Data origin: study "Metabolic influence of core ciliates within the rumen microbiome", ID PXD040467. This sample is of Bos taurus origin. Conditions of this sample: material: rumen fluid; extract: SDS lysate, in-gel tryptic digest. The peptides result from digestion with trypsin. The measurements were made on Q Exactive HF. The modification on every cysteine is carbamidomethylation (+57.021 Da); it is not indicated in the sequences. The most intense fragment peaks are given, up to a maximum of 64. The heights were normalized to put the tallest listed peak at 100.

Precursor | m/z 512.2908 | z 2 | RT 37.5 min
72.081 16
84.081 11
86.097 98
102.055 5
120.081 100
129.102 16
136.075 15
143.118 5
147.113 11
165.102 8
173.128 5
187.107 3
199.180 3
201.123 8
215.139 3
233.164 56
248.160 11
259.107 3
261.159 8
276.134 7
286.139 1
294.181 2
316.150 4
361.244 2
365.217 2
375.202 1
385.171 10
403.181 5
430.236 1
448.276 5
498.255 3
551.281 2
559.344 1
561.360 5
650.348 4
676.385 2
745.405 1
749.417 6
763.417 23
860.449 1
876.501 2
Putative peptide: FISDISITK
Posterior probability: 99%
Chemical formula: C47H78N10O15
Precursor mass error: +2.2 ppm
Cleavages seen: 8 of 8
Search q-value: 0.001
Organism: Bos taurus
Observed mass: 1022.567 Da
Residues whose order the peaks leave open: none
Fragment ions:
72.081 16 n/a
84.081 11 immonium K-NH3
86.097 98 immonium L/I
102.055 5 n/a
120.081 100 immonium F
129.102 16 y1-H2O
136.075 15 n/a
143.118 5 n/a
147.113 11 y1
165.102 8 n/a
173.128 5 internal IS-CO
187.107 3 n/a
199.180 3 n/a
201.123 8 internal IS
215.139 3 internal IT
233.164 56 a2
248.160 11 y2
259.107 3 n/a
261.159 8 b2
276.134 7 n/a
286.139 1 n/a
294.181 2 n/a
316.150 4 internal ISD
361.244 2 y3
365.217 2 n/a
375.202 1 n/a
385.171 10 n/a
403.181 5 internal SDIS
430.236 1 n/a
448.276 5 y4
498.255 3 n/a
551.281 2 n/a
559.344 1 n/a
561.360 5 y5
650.348 4 n/a
676.385 2 y6
745.405 1 y7-H2O
749.417 6 n/a
763.417 23 y7
860.449 1 n/a
876.501 2 y8